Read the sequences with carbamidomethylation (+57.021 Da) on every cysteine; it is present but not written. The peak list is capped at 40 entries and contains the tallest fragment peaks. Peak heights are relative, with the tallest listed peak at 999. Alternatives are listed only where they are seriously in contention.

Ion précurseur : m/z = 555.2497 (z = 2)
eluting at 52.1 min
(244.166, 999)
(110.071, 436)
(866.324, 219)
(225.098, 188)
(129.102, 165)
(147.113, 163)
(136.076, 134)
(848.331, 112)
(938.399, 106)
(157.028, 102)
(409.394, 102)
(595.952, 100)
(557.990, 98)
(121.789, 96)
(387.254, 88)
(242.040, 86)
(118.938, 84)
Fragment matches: 147.113 (y_1 +K); 244.166 (y_2 +P); 225.098 (b_2 +HS); 866.324 (b_7); 129.102 (y_1-H2O); 848.331 (b_7-H2O); 110.071 (Imm-H); 136.076 (Imm-Y)
Best match: HSDYFTDPK
Confidence: probable, 90%
PTMs: none
Elemental formula: C50H68N12O17
Monoisotopic mass: 1108.4825 Da
Error: +2.1 ppm
Matched intensity: 74%
Cleavages seen: 3 of 8
Precursor neutral mass: 1108.485 Da

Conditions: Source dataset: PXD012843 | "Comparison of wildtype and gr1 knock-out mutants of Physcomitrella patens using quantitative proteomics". Sample source (organism): Physcomitrium patens. Sample conditions: material: protonema; treatment: high light; time: 1 h; mixed genotypes: wild type background (plastid roGFP2 sensor line) and gr1 knockout. Digestion was done with trypsin. Tandem mass spectra were obtained on Q Exactive by means of HCD fragmentation.